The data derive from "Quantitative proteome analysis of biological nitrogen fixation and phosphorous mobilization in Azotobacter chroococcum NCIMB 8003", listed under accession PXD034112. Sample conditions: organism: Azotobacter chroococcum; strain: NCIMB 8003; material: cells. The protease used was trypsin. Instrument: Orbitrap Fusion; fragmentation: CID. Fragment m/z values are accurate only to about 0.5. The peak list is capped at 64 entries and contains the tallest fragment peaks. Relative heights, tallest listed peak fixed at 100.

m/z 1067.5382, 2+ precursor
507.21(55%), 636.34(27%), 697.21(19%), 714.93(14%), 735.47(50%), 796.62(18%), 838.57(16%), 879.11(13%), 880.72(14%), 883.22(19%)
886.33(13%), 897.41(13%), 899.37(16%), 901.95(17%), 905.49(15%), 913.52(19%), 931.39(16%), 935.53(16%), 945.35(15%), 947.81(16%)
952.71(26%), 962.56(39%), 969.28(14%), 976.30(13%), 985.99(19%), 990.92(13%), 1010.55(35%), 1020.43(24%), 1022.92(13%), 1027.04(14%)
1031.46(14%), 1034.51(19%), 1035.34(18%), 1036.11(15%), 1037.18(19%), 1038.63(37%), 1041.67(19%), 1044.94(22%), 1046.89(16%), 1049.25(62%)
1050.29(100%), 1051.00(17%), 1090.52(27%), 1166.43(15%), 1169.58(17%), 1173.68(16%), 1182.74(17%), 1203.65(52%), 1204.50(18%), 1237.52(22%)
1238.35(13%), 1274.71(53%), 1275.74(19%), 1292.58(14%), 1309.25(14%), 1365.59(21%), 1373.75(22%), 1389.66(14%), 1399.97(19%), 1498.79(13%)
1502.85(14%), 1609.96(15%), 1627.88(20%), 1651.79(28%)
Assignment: TESENAEVALQNIVEGFQR
Certainty: 99%
Molecular formula: C90H144N26O34 | Monoisotopic mass: 2133.0338 Da | Intensity explained: 31% | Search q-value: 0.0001 | Precursor neutral mass: 2133.062 Da | Residues whose order the peaks leave open: T1-E2, S3-A6, N12-I13, G16-R19
Fragment matches:
y4 507.21
y5 636.34
y6 735.47
y8 962.56
y9 1090.52
y10 1203.65
y11 1274.71
y12 1373.75
y13 1502.85
y17²⁺ 952.71
b9 931.39
b14 1498.79
b15 1627.88
y10 M+1 1204.50
y11 M+1 1275.74